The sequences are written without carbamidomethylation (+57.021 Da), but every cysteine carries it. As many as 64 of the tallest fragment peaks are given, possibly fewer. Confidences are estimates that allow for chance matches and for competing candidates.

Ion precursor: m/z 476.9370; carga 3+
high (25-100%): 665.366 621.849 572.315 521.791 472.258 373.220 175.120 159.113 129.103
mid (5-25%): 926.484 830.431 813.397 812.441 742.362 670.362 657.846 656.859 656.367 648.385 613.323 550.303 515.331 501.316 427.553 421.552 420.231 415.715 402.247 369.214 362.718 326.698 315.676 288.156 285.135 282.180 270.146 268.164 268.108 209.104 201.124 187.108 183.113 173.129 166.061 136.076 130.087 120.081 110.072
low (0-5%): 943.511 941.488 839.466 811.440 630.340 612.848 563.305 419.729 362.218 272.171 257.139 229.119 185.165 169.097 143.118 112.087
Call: VSVTVIAEQNGRR
Probability correct: 99%
Modified residues: none; Precursor error: +3.3 ppm; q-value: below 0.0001; Observed mass: 1427.789 Da
Annotated peaks: y12^2 at 665.366, y10^2 at 572.315, y11^2 at 621.849, y9^2 at 521.791, y8^2 at 472.258, a2 at 159.113, y1 at 175.120, b2 at 187.108, int VT at 201.124, y7-NH3 at 813.397, int VT-CO at 173.129, y7^2 at 415.715, y8-NH3 at 926.484, y12-H2O^2 at 656.367, b4-H2O at 369.214, y5-NH3 at 613.323, int SVT at 288.156, y6-NH3 at 742.362, y12-NH3^2 at 656.859, int VT-H2O at 183.113, b3-H2O at 268.164, y5^2 at 315.676, y7 at 830.431, int SVT-H2O at 270.146, y8 at 943.511, y10-H2O^2 at 563.305, b2-H2O at 169.097, y11-H2O^2 at 612.848, imm R-NH3 at 112.087, y5 at 630.340

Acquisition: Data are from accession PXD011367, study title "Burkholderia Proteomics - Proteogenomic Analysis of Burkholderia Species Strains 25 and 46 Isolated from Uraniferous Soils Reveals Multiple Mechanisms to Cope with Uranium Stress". Sample source (organism): Burkholderia sp. H5.7(2011). Cell pellets lysed in SDS buffer with freeze-thaw and bead beating; SDS-PAGE lanes cut into four sections, in-gel trypsin digestion; nanoLC C18 60 min gradient, Q Exactive HF data-dependent MS/MS; three technical replicates. Sample conditions: strain: SRS-46; genome: SAMN08567954; material: cells; treatment: untreated (no uranium); dose: 0 µM uranium; time: 1 day; medium: 4 M medium with 0.04% yeast extract. Proteolysis: trypsin.